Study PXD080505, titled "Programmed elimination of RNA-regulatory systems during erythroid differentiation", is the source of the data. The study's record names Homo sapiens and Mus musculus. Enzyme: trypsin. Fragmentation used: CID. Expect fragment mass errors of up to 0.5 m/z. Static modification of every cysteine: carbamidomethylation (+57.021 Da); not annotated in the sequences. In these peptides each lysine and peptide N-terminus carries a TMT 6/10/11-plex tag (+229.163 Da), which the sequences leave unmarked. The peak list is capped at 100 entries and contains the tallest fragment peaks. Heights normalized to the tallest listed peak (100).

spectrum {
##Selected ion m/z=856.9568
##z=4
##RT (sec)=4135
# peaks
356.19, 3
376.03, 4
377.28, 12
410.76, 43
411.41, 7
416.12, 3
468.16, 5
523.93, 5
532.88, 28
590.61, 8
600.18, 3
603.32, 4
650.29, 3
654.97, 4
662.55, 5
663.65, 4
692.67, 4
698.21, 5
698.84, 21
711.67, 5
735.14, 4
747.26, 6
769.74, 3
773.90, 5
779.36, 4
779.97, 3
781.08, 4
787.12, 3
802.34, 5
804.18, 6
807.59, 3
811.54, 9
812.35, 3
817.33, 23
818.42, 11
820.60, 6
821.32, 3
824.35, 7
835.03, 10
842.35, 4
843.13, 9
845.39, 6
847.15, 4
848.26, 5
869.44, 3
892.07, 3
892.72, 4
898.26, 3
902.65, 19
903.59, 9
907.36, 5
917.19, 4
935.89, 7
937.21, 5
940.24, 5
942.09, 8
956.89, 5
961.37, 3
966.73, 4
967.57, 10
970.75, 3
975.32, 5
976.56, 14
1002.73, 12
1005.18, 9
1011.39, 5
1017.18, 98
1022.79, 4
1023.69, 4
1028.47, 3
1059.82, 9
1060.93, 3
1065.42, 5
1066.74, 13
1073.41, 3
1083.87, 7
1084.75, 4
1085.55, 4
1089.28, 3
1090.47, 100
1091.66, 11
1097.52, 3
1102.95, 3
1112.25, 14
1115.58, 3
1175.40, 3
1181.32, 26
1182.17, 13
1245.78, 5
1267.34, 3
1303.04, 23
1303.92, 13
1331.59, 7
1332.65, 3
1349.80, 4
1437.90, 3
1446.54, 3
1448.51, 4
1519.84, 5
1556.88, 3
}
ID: FPEEDEILEKDEALEDEDSKK (very high, 99%)
Modifications: only the fixed ones
Precursor error: +0.7 ppm
Cleavages seen: 10 of 20
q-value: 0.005
Protein match: Eukaryotic translation initiation factor 2 subunit 2 (Eif2s2, Q99L45)
Location: 133-153
Taxon: Mus musculus
Measured neutral mass: 3423.798 Da
Labelled peaks: 820.60 -> y(3)+; 410.76 -> y(3)++; 532.88 -> y(5)++; 811.54 -> y(10)++; 698.84 -> y(12)+++; 1112.25 -> y(13)++; 817.33 -> y(15)+++; 377.28 -> b(1)+; 603.32 -> b(3)+; 976.56 -> b(6)+; 1331.59 -> b(9)+; 902.65 -> b(11)++; 1002.73 -> b(13)++; 1181.32 -> b(16)++; 1245.78 -> b(17)++; 1303.04 -> b(18)++; 1017.18 -> y(20)+++ or b(20)+++; 1332.65 -> b(9)+ iso1